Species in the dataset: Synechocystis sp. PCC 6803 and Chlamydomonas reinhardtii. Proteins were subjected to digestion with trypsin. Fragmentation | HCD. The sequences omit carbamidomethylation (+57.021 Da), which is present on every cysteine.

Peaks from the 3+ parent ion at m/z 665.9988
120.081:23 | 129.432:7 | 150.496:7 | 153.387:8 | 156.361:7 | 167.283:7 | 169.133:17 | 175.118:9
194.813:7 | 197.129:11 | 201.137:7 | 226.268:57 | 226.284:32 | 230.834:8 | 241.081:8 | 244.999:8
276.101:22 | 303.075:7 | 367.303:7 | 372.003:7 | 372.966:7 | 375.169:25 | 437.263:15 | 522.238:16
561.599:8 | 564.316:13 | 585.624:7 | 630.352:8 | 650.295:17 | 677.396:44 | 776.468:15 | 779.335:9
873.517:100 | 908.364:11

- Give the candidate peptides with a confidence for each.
  M(ox)QVFQEESQPVIEFLR
ID confidence: almost certain

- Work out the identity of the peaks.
  - y7, 873.52
- y5, 677.40
- b3, 375.17
- imm F, 120.08
- b2, 276.10
- internal-PV-CO, 169.13
- b5, 650.30
- b4, 522.24
- y6, 776.47
- y7++, 437.26
- y4, 564.32
- internal-PV, 197.13
- b6, 779.34
- y1, 175.12

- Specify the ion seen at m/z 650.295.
  m/z 650.295 is b5: the first 5 residues (MQVFQ), charge 1+.

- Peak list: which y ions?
  y1, y4, y5, y6 and y7.

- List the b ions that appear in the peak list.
  b2, b3, b4, b5 and b6.